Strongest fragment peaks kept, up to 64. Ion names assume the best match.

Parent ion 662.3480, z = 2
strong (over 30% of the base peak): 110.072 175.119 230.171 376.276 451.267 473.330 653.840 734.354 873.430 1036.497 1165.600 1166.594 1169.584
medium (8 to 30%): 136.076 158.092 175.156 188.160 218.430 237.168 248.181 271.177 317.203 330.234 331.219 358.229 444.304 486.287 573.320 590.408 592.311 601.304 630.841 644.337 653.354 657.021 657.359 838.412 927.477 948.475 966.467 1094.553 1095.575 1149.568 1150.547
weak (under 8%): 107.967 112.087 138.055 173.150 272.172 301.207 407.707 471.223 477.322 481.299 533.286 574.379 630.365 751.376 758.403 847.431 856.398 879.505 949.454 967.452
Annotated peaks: 175.119: y1, 451.267: y3, 751.376: y6, 838.412: y7, 966.467: y8, 358.229: b1, 486.287: b2, 573.320: b3, 758.403: b5, 873.430: b6, 1036.497: b7, 1149.568: b8, 158.092: y1-NH3, 271.177: y2-NH3, 734.354: y6-NH3, 856.398: b6-NH3, 330.234: a1, 653.840: precursor-NH3^2, 112.087: immonium R-NH3, 136.076: immonium Y, 230.171: tag ion
Shortlist:
- [+229.1629]-QQSANDYIR (99%)
PTMs: a TMT 6/10/11-plex tag on the N-terminus
Chemical formula: C53[13C]4H91N16[15N]O19
Calculated mass: 1322.6782 Da
Precursor error: +2.5 ppm
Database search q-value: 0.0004
Taxon: Rattus norvegicus

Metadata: Organism(s): Rattus norvegicus. The sample: material: adenohypophysis; multiplexed conditions: negative control and GnRH (gonadorelin) treated. Proteins were cut into peptides with trypsin. Data were collected with HCD fragmentation on Q Exactive HF.